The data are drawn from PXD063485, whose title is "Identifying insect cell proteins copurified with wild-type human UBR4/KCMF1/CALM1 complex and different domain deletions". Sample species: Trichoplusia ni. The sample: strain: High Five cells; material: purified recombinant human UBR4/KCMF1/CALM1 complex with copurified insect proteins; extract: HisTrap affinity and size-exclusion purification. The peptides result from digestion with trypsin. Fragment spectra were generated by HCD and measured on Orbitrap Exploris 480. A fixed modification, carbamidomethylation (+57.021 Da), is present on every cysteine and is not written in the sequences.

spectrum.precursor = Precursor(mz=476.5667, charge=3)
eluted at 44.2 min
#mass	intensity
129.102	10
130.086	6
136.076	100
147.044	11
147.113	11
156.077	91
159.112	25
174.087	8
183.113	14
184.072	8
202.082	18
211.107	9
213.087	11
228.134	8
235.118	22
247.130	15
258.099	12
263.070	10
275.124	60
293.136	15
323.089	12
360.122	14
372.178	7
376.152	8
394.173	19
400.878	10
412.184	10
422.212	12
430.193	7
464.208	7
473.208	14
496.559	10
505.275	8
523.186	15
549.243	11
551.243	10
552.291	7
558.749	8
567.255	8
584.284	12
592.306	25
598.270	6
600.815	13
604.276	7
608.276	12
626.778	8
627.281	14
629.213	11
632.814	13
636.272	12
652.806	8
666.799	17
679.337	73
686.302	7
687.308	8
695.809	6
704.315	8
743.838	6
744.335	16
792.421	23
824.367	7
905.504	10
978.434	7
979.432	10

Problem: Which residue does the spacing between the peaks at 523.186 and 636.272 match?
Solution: Gap 113.086: leucine or isoleucine (L/I), residue mass 113.084.

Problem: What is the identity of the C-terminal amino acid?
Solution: Lysine, written K.

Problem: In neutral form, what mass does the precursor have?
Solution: 1426.678 Da = 3 × (m/z − 1.00728).

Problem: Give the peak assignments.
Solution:
- y1+, 147.11
- y4+, 505.28
- y5+, 592.31
- y6+, 679.34
- y7+, 792.42
- y8+, 905.50
- y10++, 584.28
- y11++, 632.81
- y11+++, 422.21
- b3+, 376.15
- b4+, 523.19
- b5+, 636.27
- y1-H2O+, 129.10
- y1-NH3+, 130.09
- y10-CH4SO++, 552.29
- y11-CH4SO++, 600.82
- a5+, 608.28
- PDM[+15.9949] internal, 360.12
- PDM[+15.9949]I internal, 473.21
- immonium Y, 136.08

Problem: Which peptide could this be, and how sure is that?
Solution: YPDM[+15.9949]ILSSSRDK
Confidence: firm, 99%
Alternative assignments: none in contention